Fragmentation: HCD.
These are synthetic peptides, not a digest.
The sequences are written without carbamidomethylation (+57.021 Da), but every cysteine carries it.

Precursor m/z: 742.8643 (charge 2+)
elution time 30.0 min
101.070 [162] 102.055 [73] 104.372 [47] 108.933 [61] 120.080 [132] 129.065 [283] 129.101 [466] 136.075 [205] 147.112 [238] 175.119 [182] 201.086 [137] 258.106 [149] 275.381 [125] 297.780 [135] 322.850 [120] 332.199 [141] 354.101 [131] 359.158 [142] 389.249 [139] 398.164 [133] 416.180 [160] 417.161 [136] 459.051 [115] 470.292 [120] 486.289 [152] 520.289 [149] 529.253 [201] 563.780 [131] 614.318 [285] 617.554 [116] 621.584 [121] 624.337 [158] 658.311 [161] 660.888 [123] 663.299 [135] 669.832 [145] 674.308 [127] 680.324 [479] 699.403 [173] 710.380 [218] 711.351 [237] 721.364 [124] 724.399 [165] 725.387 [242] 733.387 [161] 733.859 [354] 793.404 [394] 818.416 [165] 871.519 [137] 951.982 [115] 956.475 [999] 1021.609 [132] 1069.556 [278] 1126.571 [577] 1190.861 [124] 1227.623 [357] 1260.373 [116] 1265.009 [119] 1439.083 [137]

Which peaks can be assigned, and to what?
147.112 → y1
389.249 → y3
520.289 → y4
680.324 → y5
793.404 → y6
956.475 → y7
1069.556 → y8
1126.571 → y9
563.780 → y9++
1227.623 → y10
614.318 → y10++
129.065 → b2
258.106 → b3
359.158 → b4
416.180 → b5
529.253 → b6
129.101 → y1-H2O
663.299 → y5-NH3
669.832 → y11-H2O++
398.164 → b5-H2O
674.308 → b7-H2O
101.070 → a2
733.859 → prec-H2O++
201.086 → int(AE)
102.055 → E immonium
136.075 → Y immonium

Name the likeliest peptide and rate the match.
  GAETGLYICMNKK [99%]

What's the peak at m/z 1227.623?
The signal at m/z 1227.623 is annotated y10: the last 10 residues (TGLYICMNKK), charge 1+.

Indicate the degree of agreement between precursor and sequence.
The calculated m/z comes out at 742.8654, for an error of -1.5 ppm.

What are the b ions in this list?
b2, b3, b4, b5 and b6.

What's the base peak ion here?
The ion y7 gives the peak at m/z 956.475; it corresponds to the last 7 residues (YICMNKK), charge 1+.